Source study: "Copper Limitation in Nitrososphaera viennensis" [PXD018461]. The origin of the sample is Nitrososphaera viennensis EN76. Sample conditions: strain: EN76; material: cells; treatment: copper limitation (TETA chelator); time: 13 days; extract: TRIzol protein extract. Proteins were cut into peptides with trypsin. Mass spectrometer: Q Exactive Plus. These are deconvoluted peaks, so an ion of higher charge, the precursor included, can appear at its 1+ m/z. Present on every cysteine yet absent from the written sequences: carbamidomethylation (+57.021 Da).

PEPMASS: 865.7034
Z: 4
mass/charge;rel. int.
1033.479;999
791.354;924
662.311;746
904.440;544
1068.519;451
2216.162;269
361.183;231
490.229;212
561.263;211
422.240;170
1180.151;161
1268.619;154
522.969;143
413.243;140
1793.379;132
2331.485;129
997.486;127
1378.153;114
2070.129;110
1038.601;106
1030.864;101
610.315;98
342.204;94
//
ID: VAEIKGPLMVIDGITKASFDELVEIETAEGER, 0.90
Elemental formula: C152H251N37O52S
From protein: A-type ATP synthase subunit B (atpB, A0A060HSU8)
Residues: 13-44
Taxon: Nitrososphaera viennensis
Precursor neutral mass: 3458.784 Da
Ions assigned:
361.183	y3
490.229	y4
561.263	y5
662.311	y6
791.354	y7
904.440	y8
1033.479	y9
413.243	b4
1038.601	b10
342.204	ELV internal